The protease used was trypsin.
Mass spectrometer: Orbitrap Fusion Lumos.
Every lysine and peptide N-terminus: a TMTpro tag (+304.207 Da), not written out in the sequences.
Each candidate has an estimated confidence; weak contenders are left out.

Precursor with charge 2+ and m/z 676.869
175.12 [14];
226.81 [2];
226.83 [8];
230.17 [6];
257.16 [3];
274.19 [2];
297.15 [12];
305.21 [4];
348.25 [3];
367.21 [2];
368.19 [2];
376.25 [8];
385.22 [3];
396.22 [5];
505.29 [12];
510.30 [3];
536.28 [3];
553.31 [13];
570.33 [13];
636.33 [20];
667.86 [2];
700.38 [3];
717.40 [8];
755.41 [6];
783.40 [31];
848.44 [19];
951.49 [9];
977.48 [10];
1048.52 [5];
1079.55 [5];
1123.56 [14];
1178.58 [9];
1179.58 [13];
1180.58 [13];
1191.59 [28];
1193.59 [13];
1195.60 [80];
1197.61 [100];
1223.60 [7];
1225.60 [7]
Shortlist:
#1 AEMFPAQVR [99%]
Modifications: only the fixed ones
Theoretical neutral mass: 1351.7243 Da
Bond coverage: 7 of 8
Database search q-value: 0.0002
Observed mass: 1351.723 Da
Residues whose order the peaks leave open: P5-A6
Assigned peaks:
175.12 [14] <y1>;
226.81 [2] <?>;
226.83 [8] <?>;
230.17 [6] <?>;
257.16 [3] <y2-NH3>;
274.19 [2] <y2>;
297.15 [12] <int. PAQ>;
305.21 [4] <tag ion>;
348.25 [3] <a1>;
367.21 [2] <?>;
368.19 [2] <?>;
376.25 [8] <b1>;
385.22 [3] <y3-NH3>;
396.22 [5] <int. PAQV>;
505.29 [12] <b2>;
510.30 [3] <?>;
536.28 [3] <?>;
553.31 [13] <y5-NH3>;
570.33 [13] <y5>;
636.33 [20] <b3>;
667.86 [2] <precursor-H2O(2+)>;
700.38 [3] <y6-NH3>;
717.40 [8] <y6>;
755.41 [6] <a4>;
783.40 [31] <b4>;
848.44 [19] <y7>;
951.49 [9] <b6>;
977.48 [10] <y8>;
1048.52 [5] <?>;
1079.55 [5] <b7>;
1123.56 [14] <?>;
1178.58 [9] <?>;
1179.58 [13] <?>;
1180.58 [13] <?>;
1191.59 [28] <?>;
1193.59 [13] <?>;
1195.60 [80] <?>;
1197.61 [100] <?>;
1223.60 [7] <?>;
1225.60 [7] <?>